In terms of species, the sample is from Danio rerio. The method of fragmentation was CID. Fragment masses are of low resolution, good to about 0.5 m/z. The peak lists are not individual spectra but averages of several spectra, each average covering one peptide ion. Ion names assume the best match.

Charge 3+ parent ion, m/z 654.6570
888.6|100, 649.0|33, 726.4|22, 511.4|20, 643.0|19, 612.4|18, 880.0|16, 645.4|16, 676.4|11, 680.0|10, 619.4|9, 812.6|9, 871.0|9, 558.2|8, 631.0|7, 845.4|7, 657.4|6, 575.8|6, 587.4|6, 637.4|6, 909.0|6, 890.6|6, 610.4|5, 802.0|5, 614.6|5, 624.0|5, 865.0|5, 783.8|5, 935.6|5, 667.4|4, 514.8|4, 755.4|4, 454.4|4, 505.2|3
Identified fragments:
y4 454.4
y5 +G 511.4
y6 +T 612.4
y8 +SL 812.6
y11^2 +SSQ 558.2
y13^2 +PF 680.0
y17^2 888.6
b9 935.6
b11^2 +SQ 575.8
b12^2 +S 619.4
b14^2 +LT 726.4
b17^2 +GGY 865.0
parent-18^3 649.0
Candidate: SVSSSRPFSSQSLTGGYSK
Estimated probability: 99%
Mods: none